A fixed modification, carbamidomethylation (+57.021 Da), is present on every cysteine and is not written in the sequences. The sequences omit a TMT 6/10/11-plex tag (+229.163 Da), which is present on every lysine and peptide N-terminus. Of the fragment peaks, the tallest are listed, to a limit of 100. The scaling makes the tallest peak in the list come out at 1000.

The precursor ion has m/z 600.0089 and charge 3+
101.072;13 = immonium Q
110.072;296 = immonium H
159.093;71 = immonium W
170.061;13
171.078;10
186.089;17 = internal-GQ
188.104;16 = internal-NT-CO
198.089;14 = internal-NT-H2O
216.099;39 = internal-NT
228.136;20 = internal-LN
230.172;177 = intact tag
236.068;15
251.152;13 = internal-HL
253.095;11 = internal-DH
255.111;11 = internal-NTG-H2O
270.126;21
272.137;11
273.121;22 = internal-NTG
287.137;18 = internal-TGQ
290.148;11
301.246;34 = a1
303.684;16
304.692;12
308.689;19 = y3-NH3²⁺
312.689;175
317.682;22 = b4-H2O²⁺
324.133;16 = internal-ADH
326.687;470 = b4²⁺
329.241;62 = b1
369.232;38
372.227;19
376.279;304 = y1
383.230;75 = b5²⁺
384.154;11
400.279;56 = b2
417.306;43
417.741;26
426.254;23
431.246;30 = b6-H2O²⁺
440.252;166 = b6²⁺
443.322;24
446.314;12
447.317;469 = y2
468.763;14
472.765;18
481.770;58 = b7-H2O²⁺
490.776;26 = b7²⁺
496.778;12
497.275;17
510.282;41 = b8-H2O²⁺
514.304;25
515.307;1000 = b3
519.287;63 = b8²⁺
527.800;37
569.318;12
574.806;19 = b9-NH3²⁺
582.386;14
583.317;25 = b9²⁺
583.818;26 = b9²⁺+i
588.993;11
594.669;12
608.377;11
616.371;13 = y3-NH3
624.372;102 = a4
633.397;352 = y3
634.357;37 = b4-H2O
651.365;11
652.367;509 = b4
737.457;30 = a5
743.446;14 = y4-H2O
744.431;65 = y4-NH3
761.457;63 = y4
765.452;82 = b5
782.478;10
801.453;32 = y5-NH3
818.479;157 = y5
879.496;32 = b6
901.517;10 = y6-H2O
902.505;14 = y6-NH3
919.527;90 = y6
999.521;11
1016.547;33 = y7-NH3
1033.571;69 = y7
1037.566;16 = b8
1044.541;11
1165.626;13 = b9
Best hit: VADHLNTGQWAK, 99%
Formula: C75[13C]8H130N20[15N]2O22; Intensity explained: 89%; Bond coverage: 11 of 11; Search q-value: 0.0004; Species: Desulfitobacterium hafniense; Observed mass: 1797.005 Da; Order not shown by the fragments: none

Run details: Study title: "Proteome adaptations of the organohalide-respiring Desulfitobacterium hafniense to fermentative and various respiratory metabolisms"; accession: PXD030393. The sample was prepared from Desulfitobacterium hafniense DCB-2. Desulfitobacterium hafniense strain DCB-2 was grown in six conditions (pyruvate fermentation and five respiratory combinations of electron donors: pyruvate, lactate, H2; and acceptors: fumarate, the organohalide 3-chloro-4-hydroxyphenylacetate) to identify proteins linked to each energy metabolism. Triplicate cultures (18 samples) were split over two TMT10plex sets with a pooled bridge channel, each set fractionated into 12 OFF-Gel fractions. Sample details: strain: DCB-2; material: cells; extract: OFF-Gel peptide fraction; fraction: 09. Proteins were subjected to digestion with trypsin. Spectra from Orbitrap Fusion Lumos, fragmentation method HCD.